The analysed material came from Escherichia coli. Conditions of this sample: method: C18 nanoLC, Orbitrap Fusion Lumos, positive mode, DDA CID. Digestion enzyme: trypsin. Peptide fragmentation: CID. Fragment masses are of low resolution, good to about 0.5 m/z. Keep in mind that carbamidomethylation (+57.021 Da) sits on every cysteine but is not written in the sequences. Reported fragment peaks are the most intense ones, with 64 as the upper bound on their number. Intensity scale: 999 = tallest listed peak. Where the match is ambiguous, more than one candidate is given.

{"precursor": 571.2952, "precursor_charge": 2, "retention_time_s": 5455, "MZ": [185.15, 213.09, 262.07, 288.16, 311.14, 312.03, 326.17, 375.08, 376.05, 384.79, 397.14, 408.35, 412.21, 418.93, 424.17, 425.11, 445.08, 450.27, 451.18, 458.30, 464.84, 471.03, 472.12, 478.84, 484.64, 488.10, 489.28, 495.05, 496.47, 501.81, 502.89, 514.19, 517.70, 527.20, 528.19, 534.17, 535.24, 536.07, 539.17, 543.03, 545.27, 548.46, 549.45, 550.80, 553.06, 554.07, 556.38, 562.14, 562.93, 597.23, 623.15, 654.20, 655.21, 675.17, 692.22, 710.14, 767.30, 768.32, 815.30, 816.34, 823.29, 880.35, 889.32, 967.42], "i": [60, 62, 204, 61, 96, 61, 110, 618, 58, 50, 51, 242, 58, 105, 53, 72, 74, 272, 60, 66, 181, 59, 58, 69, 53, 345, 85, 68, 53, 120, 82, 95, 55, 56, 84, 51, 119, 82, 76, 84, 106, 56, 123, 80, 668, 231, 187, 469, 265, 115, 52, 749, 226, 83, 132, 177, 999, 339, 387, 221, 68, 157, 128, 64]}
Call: M[Oxidation]NILGFFQR 0.99
Elemental formula: C52H80N14O13S; Calculated monoisotopic mass: 1140.5750 Da; Precursor error: +0.7 ppm; Share of listed intensity explained: 51%; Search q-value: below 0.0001; Source protein: PTS system N-acetylglucosamine-specific EIICBA component (nagE, P09323); Stretches of unproven order: M1-N2, F7-Q8
Fragment matches:
262.07,b2
375.08,b3
376.05,b3 M+1
450.27,y3
451.18,y3 M+1
471.03,b4-NH3
488.10,b4
489.28,b4 M+1
527.20,b5-H2O
528.19,b5-NH3
545.27,b5
562.14,prec-H2O^2
597.23,y4
654.20,y5
655.21,y5 M+1
675.17,b6-NH3
692.22,b6
767.30,y6
768.32,y6 M+1
880.35,y7
967.42,b8